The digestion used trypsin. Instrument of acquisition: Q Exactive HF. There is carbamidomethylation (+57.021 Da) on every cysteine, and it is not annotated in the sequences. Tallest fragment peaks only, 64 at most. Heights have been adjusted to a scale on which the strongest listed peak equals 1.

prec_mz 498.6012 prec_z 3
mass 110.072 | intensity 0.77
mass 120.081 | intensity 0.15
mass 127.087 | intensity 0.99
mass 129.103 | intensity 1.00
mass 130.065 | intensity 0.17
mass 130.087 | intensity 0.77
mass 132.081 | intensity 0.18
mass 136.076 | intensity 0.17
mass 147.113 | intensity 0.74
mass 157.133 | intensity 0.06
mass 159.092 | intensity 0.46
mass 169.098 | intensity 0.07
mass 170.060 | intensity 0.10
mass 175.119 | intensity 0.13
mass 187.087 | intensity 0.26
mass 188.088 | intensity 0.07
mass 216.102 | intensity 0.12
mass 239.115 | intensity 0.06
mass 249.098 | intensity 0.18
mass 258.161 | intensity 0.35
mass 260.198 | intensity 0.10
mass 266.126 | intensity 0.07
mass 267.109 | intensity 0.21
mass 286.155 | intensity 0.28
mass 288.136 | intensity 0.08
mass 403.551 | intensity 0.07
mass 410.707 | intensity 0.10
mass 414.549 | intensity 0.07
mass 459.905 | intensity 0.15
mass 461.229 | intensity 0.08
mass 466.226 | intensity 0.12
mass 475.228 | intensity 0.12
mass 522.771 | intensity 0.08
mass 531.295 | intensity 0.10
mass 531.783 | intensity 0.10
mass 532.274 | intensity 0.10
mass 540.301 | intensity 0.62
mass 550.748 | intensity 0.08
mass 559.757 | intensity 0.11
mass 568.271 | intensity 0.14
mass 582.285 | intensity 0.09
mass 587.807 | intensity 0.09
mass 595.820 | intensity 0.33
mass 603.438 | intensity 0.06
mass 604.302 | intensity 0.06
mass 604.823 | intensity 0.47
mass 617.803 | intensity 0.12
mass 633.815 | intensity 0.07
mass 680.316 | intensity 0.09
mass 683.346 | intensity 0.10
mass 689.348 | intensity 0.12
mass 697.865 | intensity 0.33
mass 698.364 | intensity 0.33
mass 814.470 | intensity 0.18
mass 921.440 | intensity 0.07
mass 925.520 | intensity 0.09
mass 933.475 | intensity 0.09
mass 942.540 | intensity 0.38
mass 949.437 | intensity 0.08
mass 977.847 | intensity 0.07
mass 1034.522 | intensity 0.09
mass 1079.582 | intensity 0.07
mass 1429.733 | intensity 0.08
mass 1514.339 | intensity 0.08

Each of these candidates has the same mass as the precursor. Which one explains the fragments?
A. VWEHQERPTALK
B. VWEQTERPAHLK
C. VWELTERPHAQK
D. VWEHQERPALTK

It is A, VWEHQERPTALK. Matched b and y ions by option: 11 for A, 8 for B, 6 for C and 9 for D.

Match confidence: 99%
Ions assigned: y1 +K = 147.113 | y2 +L = 260.198 | y7 = 814.470 | y8 +Q = 942.540 | y9++ +H = 540.301 | y10++ +E = 604.823 | y10+++ = 403.551 | y11++ +W = 697.865 | b2 +VW = 286.155 | b5 +EHQ = 680.316 | b9++ = 582.285 | b10++ +A = 617.803 | y1-H2O = 129.103 | y1-NH3 = 130.087 | y8-NH3 = 925.520 | y9-H2O++ = 531.295 | y9-NH3++ = 531.783 | y10-H2O++ = 595.820 | y11-NH3++ = 689.348 | a2 = 258.161 | internal-EH-CO = 239.115 | internal-EH-H2O = 249.098 | internal-HQ = 266.126 | internal-EH = 267.109 | imm H = 110.072 | imm W = 159.092 | y11++ 13C = 698.364